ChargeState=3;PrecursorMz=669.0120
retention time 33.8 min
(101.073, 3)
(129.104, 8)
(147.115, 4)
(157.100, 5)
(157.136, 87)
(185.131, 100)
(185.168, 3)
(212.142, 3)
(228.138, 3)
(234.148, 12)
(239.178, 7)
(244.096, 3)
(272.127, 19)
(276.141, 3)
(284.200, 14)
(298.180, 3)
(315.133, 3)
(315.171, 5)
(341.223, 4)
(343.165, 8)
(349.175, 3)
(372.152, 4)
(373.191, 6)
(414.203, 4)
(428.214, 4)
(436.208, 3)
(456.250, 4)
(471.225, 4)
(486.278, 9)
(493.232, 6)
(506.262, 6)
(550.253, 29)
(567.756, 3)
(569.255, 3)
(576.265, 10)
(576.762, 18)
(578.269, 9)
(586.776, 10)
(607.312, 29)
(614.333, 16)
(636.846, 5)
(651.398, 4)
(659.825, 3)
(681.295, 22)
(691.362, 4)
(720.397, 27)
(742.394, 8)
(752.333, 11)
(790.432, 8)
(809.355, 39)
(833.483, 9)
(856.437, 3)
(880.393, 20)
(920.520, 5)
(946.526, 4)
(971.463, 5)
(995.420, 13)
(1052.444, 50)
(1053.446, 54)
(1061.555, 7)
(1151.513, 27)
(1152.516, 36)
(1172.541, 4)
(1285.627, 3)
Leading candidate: RTDLQQNDNSLITSNSAK
Estimated probability: 98%
Modified residues: none; Molecular formula: C80H137N27O33; Explained intensity: 18%; Bonds covered: 12 of 17; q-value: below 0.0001; Measured neutral mass: 2004.014 Da; Order taken from the database: R1-D3, S14-A17
Assigned peaks: 101.07 [immonium Q], 129.10 [y1-H2O], 147.12 [y1], 373.19 [b3], 486.28 [b4], 506.26 [y5], 586.78 [b10++], 607.31 [y6], 614.33 [b5], 720.40 [y7], 742.39 [b6], 833.48 [y8], 856.44 [b7], 920.52 [y9], 971.46 [b8], 1172.54 [b10], 1285.63 [b11]
Likely interfering peptide: AIVGDAGAMGGSDSK (2+, m/z 668.32): 185.13 [b2], 234.15 [y2], 284.20 [b3], 341.22 [b4], 349.18 [y3], 436.21 [y4], 456.25 [b5], 493.23 [y5], 550.25 [y6], 681.30 [y7], 752.33 [y8], 809.36 [y9], 880.39 [y10], 995.42 [y11], 1052.44 [y12], 1151.51 [y13]

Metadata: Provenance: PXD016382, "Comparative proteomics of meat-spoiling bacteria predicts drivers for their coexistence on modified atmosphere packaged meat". Sample conditions: material: bacterial cells; medium: meat simulation medium; time: exponential growth phase. Enzymatic digestion was performed using trypsin. For these measurements the instrument was Q Exactive HF-X and fragmentation was done by HCD.